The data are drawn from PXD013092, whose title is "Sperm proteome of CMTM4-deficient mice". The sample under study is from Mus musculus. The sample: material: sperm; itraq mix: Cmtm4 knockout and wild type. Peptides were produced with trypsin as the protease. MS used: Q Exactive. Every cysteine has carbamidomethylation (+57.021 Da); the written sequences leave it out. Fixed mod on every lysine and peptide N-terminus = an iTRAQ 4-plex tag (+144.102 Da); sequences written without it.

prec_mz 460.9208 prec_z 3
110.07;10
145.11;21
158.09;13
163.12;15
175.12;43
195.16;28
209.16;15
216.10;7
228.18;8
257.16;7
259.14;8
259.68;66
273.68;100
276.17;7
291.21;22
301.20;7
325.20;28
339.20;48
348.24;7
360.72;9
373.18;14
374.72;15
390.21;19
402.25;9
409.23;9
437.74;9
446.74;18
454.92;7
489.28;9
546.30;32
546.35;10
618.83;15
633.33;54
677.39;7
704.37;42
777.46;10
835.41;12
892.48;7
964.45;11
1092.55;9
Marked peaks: 273.68 is b_2(2+); 633.33 is y_6; 339.20 is b_3(2+); 175.12 is y_1; 704.37 is y_7; 546.30 is y_5; 145.11 is intact tag; 390.21 is y_3; 446.74 is b_6(2+); 374.72 is b_4(2+); 209.16 is b_1(2+); 373.18 is y_3-NH3; 158.09 is y_1-NH3; 835.41 is y_8; 964.45 is y_9; 546.35 is b_2; 437.74 is b_6-H2O(2+); 409.23 is b_5-H2O(2+); 489.28 is y_4; 259.14 is y_2-NH3; 216.10 is int NT; 276.17 is y_2; 677.39 is b_3; 892.48 is b_6; 454.92 is p-H2O(3+)
Matches:
1. KEMASGVNTR (very strong)
Explained intensity: 68%; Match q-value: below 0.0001; Protein's organism: Mus musculus; Neutral mass: 1379.741 Da; Order not shown by the fragments: none